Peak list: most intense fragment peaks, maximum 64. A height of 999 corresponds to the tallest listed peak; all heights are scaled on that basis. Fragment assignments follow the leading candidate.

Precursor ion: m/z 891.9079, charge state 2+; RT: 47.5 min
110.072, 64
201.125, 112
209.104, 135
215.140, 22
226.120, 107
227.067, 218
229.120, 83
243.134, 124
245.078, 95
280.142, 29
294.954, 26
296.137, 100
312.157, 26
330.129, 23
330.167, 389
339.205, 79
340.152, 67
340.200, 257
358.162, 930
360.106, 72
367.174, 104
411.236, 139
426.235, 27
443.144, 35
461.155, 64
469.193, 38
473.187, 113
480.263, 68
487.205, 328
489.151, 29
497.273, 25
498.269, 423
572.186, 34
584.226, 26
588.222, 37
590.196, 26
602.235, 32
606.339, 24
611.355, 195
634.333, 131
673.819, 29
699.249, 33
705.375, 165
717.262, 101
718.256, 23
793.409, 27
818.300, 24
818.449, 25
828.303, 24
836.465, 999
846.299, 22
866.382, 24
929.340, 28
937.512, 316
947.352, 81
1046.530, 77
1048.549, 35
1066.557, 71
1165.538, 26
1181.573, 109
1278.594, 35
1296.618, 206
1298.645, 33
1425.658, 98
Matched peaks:
m/z 340.200: y3
m/z 411.236: y4
m/z 498.269: y5
m/z 611.355: y6
m/z 836.465: y8
m/z 937.512: y9
m/z 1066.557: y10
m/z 1181.573: y11
m/z 1296.618: y12
m/z 1425.658: y13
m/z 245.078: b2
m/z 358.162: b3
m/z 487.205: b4
m/z 602.235: b5
m/z 717.262: b6
m/z 846.299: b7
m/z 947.352: b8
m/z 480.263: y5-H2O
m/z 818.449: y8-H2O
m/z 1048.549: y10-H2O
m/z 1278.594: y12-H2O
m/z 227.067: b2-H2O
m/z 340.152: b3-H2O
m/z 469.193: b4-H2O
m/z 584.226: b5-H2O
m/z 699.249: b6-H2O
m/z 828.303: b7-H2O
m/z 929.340: b8-H2O
m/z 330.167: a3
m/z 201.125: LS internal
m/z 209.104: AH internal
m/z 215.140: LE-CO internal
m/z 226.120: PQ internal
m/z 229.120: DL internal
m/z 243.134: LE internal
m/z 280.142: AHA internal
m/z 296.137: SAH internal
m/z 339.205: PQL internal
m/z 360.106: EDD internal
m/z 367.174: SAHA internal
m/z 426.235: PQLS internal
m/z 461.155: DDET internal
m/z 473.187: DLED internal
m/z 489.151: EDDE internal
m/z 497.273: PQLSA internal
m/z 634.333: PQLSAH internal
m/z 110.072: imm(H)
Suggested sequence: [Acetyl]-SDLEDDETPQLSAHAL
Assignment confidence: 99%
Theoretical neutral mass: 1781.7956 Da | Precursor mass error: +3.2 ppm | Explained intensity: 91% | Cleavages seen: 11 of 15 | Protein's organism: Homo sapiens | Measured neutral mass: 1781.801 Da

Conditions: Organism: Homo sapiens. Fragmentation technique: HCD.